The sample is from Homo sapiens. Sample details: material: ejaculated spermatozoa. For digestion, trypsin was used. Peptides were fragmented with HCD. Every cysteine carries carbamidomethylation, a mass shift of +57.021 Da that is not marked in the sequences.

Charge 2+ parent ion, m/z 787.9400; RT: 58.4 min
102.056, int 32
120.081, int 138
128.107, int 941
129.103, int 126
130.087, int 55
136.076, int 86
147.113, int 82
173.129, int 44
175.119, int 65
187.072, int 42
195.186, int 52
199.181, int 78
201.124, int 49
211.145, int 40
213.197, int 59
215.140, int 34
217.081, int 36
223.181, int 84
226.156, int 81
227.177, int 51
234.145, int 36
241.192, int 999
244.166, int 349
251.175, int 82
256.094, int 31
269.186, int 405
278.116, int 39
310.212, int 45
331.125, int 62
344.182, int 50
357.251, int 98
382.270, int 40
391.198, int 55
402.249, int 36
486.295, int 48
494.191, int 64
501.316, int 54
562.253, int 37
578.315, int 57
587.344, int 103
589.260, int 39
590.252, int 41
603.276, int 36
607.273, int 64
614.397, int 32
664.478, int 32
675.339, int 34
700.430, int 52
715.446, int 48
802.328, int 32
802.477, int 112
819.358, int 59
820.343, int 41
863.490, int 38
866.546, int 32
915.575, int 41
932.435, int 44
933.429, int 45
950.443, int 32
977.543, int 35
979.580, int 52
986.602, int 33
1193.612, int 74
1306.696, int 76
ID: (ac)-LILSENYLTELPK
Confidence in the match: very high, 99%
Alternatives: none found
Modified residues: acetylation on the N-terminus
Molecular formula: C73H119N15O23
Calculated mass: 1573.8603 Da
Precursor error: +3.3 ppm
Share of listed intensity explained: 74%
Bond coverage: 10 of 12
Observed mass: 1573.865 Da
Identified fragments: [(241.192, "a2"), (128.107, "a1"), (269.186, "b2"), (244.166, "y2"), (129.103, "y1-H2O"), (587.344, "y5"), (357.251, "y3"), (136.076, "imm Y"), (251.175, "b2-H2O"), (147.113, "y1"), (226.156, "y2-H2O"), (199.181, "IL-CO internal"), (1306.696, "y11"), (1193.612, "y10"), (494.191, "SENY internal"), (331.125, "SEN internal"), (130.087, "y1-NH3"), (391.198, "NYL internal"), (700.430, "y6"), (227.177, "IL internal"), (344.182, "LTE internal"), (201.124, "LS internal"), (486.295, "y4"), (173.129, "LS-CO internal"), (382.270, "b3"), (211.145, "LP internal"), (278.116, "NY internal"), (863.490, "y7"), (217.081, "SE internal"), (977.543, "y8"), (215.140, "LT internal"), (102.056, "imm E")]